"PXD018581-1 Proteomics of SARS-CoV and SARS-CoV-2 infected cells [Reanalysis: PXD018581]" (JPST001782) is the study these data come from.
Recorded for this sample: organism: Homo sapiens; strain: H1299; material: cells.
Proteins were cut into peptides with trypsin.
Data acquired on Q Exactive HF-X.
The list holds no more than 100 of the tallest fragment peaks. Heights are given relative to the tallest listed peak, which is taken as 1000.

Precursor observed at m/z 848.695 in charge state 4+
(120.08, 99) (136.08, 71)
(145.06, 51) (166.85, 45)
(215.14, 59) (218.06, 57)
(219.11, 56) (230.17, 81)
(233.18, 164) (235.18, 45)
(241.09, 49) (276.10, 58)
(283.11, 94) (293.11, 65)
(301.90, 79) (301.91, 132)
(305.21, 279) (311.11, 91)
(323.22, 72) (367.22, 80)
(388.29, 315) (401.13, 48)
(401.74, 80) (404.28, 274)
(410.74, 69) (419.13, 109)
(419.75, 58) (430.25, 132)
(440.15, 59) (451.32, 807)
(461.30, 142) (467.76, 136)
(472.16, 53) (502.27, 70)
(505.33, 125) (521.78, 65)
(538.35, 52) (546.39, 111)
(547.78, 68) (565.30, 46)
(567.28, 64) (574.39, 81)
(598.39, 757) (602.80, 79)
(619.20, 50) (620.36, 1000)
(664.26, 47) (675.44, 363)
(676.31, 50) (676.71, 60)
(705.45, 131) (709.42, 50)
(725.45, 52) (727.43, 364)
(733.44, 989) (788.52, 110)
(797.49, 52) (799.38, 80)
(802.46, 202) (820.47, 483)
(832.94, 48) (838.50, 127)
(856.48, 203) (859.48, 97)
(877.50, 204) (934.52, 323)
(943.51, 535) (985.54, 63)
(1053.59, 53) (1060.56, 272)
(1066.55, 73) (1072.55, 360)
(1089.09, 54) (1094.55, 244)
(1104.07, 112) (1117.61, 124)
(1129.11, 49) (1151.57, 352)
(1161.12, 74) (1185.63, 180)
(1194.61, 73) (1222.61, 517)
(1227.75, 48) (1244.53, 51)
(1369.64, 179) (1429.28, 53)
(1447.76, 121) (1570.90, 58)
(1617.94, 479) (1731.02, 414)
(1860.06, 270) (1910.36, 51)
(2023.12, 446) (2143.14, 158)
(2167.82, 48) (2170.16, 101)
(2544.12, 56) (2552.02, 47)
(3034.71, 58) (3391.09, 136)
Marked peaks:
| m/z | ion |
|---|---|
| 451.32 | y1 |
| 598.39 | y2 |
| 727.43 | y3 |
| 856.48 | y4 |
| 943.51 | y5 |
| 1072.55 | y6 |
| 1185.63 | y7 |
| 1617.94 | y8 |
| 1731.02 | y9 |
| 1860.06 | y10 |
| 2023.12 | y11 |
| 2170.16 | y12 |
| 404.28 | b1 |
| 505.33 | b2 |
| 620.36 | b3 |
| 733.44 | b4 |
| 820.47 | b5 |
| 877.50 | b6 |
| 934.52 | b7 |
| 1094.55 | b8 |
| 1151.57 | b9 |
| 1222.61 | b10 |
| 1369.64 | b11 |
| 1104.07 | b15²⁺ |
| 709.42 | y3-H2O |
| 802.46 | b5-H2O |
| 859.48 | b6-H2O |
| 2143.14 | b15-CH4SO |
| 705.45 | a4 |
| 1066.55 | a8 |
| 1194.61 | a10 |
| 145.06 | SG internal |
| 218.06 | GC(cam) internal |
| 276.10 | GAM(ox) internal |
| 283.11 | M(ox)Y-CO internal |
| 293.11 | YE internal |
| 311.11 | M(ox)Y internal |
| 440.15 | M(ox)YE internal |
| 546.39 | IK(tmtpro) internal |
| 675.44 | EIK(tmtpro) internal |
| 788.52 | EIK(tmtpro)I internal |
| 838.50 | YEIK(tmtpro) internal |
| 120.08 | imm F |
| 136.08 | imm Y |
| 305.21 | tag ion |
Proposed peptides:
1. (tmtpro)-VTDISGGC(cam)GAM(ox)YEIK(tmtpro)IESEEFK(tmtpro), high, 99%
PTMs: a TMTpro tag on the N-terminus, carbamidomethylation on C8, oxidation on M11, a TMTpro tag on K15 and a TMTpro tag on K22 | Molecular formula: C130[13C]21H242N28[15N]6O48S2 | Intensity explained: 73% | Bond coverage: 21 of 21 | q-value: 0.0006 | Observed mass: 3390.751 Da | Order not shown by the fragments: none